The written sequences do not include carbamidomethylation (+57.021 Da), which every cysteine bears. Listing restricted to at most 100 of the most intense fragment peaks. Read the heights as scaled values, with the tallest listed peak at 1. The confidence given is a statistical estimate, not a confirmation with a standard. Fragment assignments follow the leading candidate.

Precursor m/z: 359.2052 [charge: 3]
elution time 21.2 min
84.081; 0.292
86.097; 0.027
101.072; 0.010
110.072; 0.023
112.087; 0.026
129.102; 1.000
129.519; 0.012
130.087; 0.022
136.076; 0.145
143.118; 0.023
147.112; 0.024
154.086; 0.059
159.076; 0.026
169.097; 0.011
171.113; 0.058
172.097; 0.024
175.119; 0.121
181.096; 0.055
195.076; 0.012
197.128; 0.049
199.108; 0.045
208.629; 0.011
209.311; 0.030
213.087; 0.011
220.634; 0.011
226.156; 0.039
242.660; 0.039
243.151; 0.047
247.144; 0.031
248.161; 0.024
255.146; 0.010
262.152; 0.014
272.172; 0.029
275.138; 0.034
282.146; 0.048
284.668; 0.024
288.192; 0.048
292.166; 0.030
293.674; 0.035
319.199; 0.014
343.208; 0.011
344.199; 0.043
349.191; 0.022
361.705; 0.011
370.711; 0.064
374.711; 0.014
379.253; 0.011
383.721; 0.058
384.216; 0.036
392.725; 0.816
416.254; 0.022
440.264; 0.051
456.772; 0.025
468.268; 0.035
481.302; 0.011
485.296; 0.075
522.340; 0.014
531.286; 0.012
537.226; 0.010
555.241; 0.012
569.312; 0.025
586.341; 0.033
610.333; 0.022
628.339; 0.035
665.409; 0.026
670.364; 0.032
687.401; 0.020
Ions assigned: 175.12 = y1 | 485.30 = y4 | 243.15 = y4 2+ | 586.34 = y5 | 293.67 = y5 2+ | 344.20 = y6 2+ | 392.73 = y7 2+ | 262.15 = y7 3+ | 456.77 = y8 2+ | 292.17 = b2 | 468.27 = y4-NH3 | 569.31 = y5-NH3 | 284.67 = y5-H2O 2+ | 383.72 = y7-H2O 2+ | 384.22 = y7-NH3 2+ | 275.14 = b2-NH3 | 610.33 = PTTPGR internal | 84.08 = immonium K-NH3 | 112.09 = immonium R-NH3 | 136.08 = immonium Y
Sequence: YKPTTPGRR
P(correct): 99%
Calculated monoisotopic mass: 1074.5934 Da; Error: +0.3 ppm; Intensity explained: 47%; Bonds covered: 6 of 8; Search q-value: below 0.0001; Protein: Large ribosomal subunit protein uL2 (rplB, A0A9R0NRE5); Neutral mass: 1074.594 Da

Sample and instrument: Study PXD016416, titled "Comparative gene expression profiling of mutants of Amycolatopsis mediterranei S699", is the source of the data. The sample was taken from Amycolatopsis mediterranei S699. The sample: material: cells. Cleaved with trypsin. Which instrument? Q Exactive.